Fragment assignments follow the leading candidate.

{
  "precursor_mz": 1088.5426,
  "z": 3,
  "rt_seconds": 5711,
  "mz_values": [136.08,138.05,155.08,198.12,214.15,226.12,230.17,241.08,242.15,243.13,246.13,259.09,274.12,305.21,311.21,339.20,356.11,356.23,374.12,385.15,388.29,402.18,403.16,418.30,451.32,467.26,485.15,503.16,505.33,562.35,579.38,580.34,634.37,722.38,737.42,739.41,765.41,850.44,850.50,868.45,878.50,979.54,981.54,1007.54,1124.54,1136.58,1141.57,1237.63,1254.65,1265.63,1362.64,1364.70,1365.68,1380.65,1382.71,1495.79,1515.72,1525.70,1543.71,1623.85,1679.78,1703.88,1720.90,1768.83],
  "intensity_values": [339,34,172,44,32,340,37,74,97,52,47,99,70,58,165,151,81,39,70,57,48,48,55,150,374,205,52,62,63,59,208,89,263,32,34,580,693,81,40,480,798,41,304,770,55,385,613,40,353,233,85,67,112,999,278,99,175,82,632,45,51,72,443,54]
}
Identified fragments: y1 (451.32); y2 (579.38); y3 (739.41); y4 (868.45); y5 (981.54); y6 (1141.57); y7 (1254.65); y8 (1382.71); y9 (1495.79); y11 (1623.85); y12 (1720.90); b1 (418.30); b2 (505.33); b3 (634.37); b4 (765.41); b5 (878.50); b6 (1007.54); b7 (1136.58); b8 (1265.63); b9 (1380.65); b10 (1543.71); b13 (1768.83); y2-NH3 (562.35); y3-NH3 (722.38); y4-H2O (850.44); y6-NH3 (1124.54); y7-NH3 (1237.63); y8-H2O (1364.70); y8-NH3 (1365.68); y12-NH3 (1703.88); b9-H2O (1362.64); b10-H2O (1525.70); b12-H2O (1679.78); a4 (737.42); a5 (850.50); a6 (979.54); a10 (1515.72); internal PG (155.08); internal IQ-CO (214.15); internal PGA (226.12); internal EE-H2O (241.08); internal IQ (242.15); internal LE (243.13); internal LC[Carbamidomethyl]-CO (246.13); internal EE (259.09); internal LC[Carbamidomethyl] (274.12); internal PGAI (339.20); internal EED-H2O (356.11); internal EED (374.12); internal C[Carbamidomethyl]LE-H2O (385.15); internal QLC[Carbamidomethyl] (402.18); internal C[Carbamidomethyl]LE (403.16); internal PGAIQ (467.26); internal EEED (503.16); internal PGAIQL (580.34); Imm-Y (136.08); whole tag (305.21)
Matches:
  [TMTpro]-LSEMLEEEDYPGAIQLC[Carbamidomethyl]LEC[Carbamidomethyl]QK[TMTpro]	almost certain
PTMs: a TMTpro tag on the N-terminus, carbamidomethylation on C17, carbamidomethylation on C20 and a TMTpro tag on K22; Chemical formula: C128[13C]14H229N29[15N]4O47S3; Calculated mass: 3262.6057 Da; Precursor mass error: +0.1 ppm; Intensity explained: 97%; Bond coverage: 20 of 21; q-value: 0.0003; Protein's organism: Rattus norvegicus; Residues whose order the peaks leave open: G12-A13

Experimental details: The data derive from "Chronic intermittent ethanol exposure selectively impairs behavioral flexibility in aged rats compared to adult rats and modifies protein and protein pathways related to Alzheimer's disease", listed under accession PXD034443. The sample comes from Rattus norvegicus. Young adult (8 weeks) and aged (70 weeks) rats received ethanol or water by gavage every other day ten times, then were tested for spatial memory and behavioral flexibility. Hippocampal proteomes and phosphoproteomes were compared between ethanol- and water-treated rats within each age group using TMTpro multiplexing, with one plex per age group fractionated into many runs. Conditions of this sample: material: hippocampus; time: young adult (8 weeks old at start); tmt mix: ethanol gavage and water gavage rats; fraction: 19. The protein sample was treated with trypsin for digestion. Instrument for these spectra: Q Exactive HF.